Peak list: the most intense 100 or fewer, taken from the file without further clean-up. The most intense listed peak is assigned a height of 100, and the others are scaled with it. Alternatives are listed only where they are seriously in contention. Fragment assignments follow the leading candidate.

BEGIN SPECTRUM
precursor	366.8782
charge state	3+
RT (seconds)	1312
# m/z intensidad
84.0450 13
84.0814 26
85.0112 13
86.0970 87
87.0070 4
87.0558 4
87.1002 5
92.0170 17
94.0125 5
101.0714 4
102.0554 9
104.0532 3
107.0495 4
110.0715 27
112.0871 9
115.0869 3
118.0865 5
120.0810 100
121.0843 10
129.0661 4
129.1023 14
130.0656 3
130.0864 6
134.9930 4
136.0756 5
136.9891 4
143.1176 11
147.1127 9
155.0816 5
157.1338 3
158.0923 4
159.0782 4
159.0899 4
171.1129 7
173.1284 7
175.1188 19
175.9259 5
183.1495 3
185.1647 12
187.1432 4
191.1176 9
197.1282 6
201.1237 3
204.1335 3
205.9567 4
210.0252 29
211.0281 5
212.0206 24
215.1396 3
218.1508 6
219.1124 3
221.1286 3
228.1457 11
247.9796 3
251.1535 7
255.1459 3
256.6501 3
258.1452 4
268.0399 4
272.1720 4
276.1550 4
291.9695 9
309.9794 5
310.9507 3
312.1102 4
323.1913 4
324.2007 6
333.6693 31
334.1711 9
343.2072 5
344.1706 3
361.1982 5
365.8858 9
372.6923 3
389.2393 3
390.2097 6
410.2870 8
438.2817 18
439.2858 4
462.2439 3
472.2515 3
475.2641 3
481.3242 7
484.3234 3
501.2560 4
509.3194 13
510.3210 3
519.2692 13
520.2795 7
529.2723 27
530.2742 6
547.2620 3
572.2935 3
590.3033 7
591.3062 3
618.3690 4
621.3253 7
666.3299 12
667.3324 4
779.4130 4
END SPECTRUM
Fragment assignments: y1+ +R at 175.1188, y2+ +W at 361.1982, y3+ +T at 462.2439, y4+ +G at 519.2692, y5+ +A at 590.3033, b2+ +RA at 228.1457, b4+ +PL at 438.2817, b5+ +A at 509.3194, y1-NH3+ at 158.0923, y2-NH3+ at 344.1706, y4-H2O+ at 501.2560, y5-H2O+ at 572.2935, a4+ at 410.2870, a5+ at 481.3242, imm. L/I at 86.0970, imm. R-NH3 at 112.0871, imm. W at 159.0899, imm. L/I iso1 at 87.1002, b4+ iso1 at 439.2858, b5+ iso1 at 510.3210, y5+ iso1 at 591.3062
Assignment: RAPLAAGTWR [99%]
Modified residues: none | Molecular formula: C49H79N17O12 | Calculated monoisotopic mass: 1097.6094 Da | Matched intensity: 26% | Bonds covered: 7 of 9 | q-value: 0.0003 | Protein match: Melanoma-associated antigen D1 (MAGED1, Q9Y5V3) | Protein positions: 267-276 | Measured neutral mass: 1097.613 Da | Order not shown by the fragments: R1-A2, P3-L4

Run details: The specimen is from Homo sapiens. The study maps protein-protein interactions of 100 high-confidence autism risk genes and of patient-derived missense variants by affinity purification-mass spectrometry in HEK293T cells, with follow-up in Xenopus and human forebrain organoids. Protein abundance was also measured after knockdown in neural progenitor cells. The protease used was trypsin. The fragments were produced by HCD.